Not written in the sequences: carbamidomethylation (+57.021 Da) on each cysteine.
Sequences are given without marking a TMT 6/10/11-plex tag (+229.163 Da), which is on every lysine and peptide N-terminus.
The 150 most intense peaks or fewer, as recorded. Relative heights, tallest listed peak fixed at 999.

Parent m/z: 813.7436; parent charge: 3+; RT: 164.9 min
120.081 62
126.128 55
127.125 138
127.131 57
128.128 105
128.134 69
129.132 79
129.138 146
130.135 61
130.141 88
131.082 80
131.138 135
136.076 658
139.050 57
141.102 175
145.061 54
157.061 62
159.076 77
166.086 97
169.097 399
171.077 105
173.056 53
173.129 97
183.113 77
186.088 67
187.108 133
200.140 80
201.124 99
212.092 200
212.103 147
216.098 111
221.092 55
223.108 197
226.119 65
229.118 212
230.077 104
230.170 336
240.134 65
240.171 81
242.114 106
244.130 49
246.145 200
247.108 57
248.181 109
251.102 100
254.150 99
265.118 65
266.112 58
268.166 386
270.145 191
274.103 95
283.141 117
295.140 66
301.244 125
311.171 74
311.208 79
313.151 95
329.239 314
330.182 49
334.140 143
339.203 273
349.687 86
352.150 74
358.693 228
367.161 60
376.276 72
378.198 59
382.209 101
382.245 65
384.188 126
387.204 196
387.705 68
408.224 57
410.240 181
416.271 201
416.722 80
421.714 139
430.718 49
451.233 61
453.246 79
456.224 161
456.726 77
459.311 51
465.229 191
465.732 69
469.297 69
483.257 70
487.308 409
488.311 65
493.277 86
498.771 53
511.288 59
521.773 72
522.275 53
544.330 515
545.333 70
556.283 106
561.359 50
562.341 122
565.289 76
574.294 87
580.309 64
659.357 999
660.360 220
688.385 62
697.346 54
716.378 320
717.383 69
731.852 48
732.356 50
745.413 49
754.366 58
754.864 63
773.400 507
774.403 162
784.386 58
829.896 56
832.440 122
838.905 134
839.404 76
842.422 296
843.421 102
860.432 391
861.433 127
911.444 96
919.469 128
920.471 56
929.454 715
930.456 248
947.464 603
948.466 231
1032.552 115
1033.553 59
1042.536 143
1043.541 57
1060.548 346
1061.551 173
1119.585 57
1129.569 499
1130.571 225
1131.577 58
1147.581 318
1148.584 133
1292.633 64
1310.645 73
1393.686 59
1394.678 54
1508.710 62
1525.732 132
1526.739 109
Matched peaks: 659.357 b5, 929.454 b9-H2O, 136.076 Imm-Y, 947.464 b9, 544.330 b4, 773.400 b7, 487.308 b3, 169.097 PA internal, 860.432 b8, 268.166 PAV internal, 1060.548 b10, 230.170 whole tag, 716.378 b6, 1147.581 b11, 329.239 b1, 842.422 b8-H2O, 339.203 PAVA internal, 930.456 b9-H2O M+1, 948.466 b9 M+1, 660.360 b5 M+1, 229.118 y2-NH3, 416.271 b2, 246.145 y2, 223.108 SY-CO internal, 410.240 PAVAA internal, 141.102 PA-CO internal, 1061.551 b10 M+1, 774.403 b7 M+1, 212.103 NP internal, 129.138 reporter ion, 334.140 SYT-H2O internal, 1042.536 b10-H2O, 127.125 reporter ion, 131.138 reporter ion, 1148.584 b11 M+1, 1525.732 b14, 919.469 a9, 861.433 b8 M+1, 384.188 TNPA internal, 301.244 a1, 832.440 a8, 283.141 NPA internal, 1032.552 a10, 216.098 TN internal, 1526.739 b14 M+1, 128.128 reporter ion, 230.077 GN[Deamidated]G internal, 843.421 b8-H2O M+1, 382.209 NPAV internal, 251.102 SY internal, 201.124 SL internal, 173.129 SL-CO internal, 313.151 TNP internal, 130.141 reporter ion, 131.082 SA-CO internal, 129.132 reporter ion, 159.076 SA internal, 183.113 SL-H2O internal, 352.150 SYT internal, 1310.645 b12, 545.333 b4 M+1, 128.134 reporter ion, 717.383 b6 M+1, 469.297 b3-H2O, 186.088 AN internal, 295.140 TNP-H2O internal, 488.311 b3 M+1, 265.118 YT internal, 226.119 AAT-H2O internal, 1508.710 b14-NH3, 688.385 a6, 130.135 reporter ion, 511.288 PAVAAT internal, 1033.553 a10 M+1, 1393.686 b13-H2O, 1119.585 a11, 1043.541 b10-H2O M+1, 127.131 reporter ion, 247.108 YT-H2O internal, 920.471 a9 M+1, 126.128 reporter ion, 145.061 GS internal, 1394.678 b13-H2O M+1, 173.056 GN[Deamidated] internal, 459.311 a3, 244.130 AAT internal
Best candidate: VSAGN[Deamidated]GGSSLSYTNPAVAATSANL
P(correct): 99%
Modifications: deamidation on N5
Error: -1.6 ppm
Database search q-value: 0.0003
From protein: Mucin-1 (MUC1, P15941)
Precursor neutral mass: 2438.209 Da
Order not fixed by the main ion series: T13-N14, P15-A22, N23-L24

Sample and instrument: Organism: Homo sapiens. Experimental condition: material: lung tissue; clinical group: never-smoker lung adenocarcinoma without EGFR or ALK alteration; extract: tryptic peptides, high-pH reversed-phase fraction, global proteome; fraction: 10. The protein sample was treated with trypsin for digestion. Acquisition: HCD on Q Exactive.